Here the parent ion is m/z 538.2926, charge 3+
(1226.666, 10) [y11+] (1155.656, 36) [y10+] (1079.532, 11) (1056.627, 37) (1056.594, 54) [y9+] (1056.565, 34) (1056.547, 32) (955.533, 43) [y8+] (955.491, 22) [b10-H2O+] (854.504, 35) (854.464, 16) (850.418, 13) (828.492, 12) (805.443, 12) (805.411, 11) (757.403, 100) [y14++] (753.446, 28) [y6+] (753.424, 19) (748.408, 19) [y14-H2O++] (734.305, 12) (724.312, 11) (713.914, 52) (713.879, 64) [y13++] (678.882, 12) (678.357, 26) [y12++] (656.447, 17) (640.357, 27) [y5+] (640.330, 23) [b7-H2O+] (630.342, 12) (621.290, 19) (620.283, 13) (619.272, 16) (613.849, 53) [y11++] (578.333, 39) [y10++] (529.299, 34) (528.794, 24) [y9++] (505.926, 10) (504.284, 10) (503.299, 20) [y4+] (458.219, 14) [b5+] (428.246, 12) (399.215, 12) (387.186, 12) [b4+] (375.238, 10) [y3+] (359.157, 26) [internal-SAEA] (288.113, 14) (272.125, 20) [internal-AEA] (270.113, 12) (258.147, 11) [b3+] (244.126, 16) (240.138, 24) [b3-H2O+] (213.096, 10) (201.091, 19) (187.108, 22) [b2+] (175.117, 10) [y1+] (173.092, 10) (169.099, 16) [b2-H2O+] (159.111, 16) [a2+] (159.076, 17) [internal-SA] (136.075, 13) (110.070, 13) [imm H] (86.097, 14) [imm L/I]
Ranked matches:
- VSAEAVTTTLHQVTR (secure)
PTMs: none
Elemental formula: C68H117N21O24
Precursor mass error: -1.3 ppm
Matched intensity: 59%
Backbone bonds with an ion: 12 of 14
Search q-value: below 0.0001
Source protein: Anaphase-promoting complex subunit 2 (ANAPC2, Q9UJX6)
Position in protein: 256-270
Protein's organism: Homo sapiens
Observed mass: 1611.856 Da
Residues whose order the peaks leave open: V13-T14

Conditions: The specimen is from Homo sapiens. The sample: material: induced pluripotent stem cells; strain: 32R1-P32. Digestion enzyme: trypsin. The instrument was TripleTOF 5600.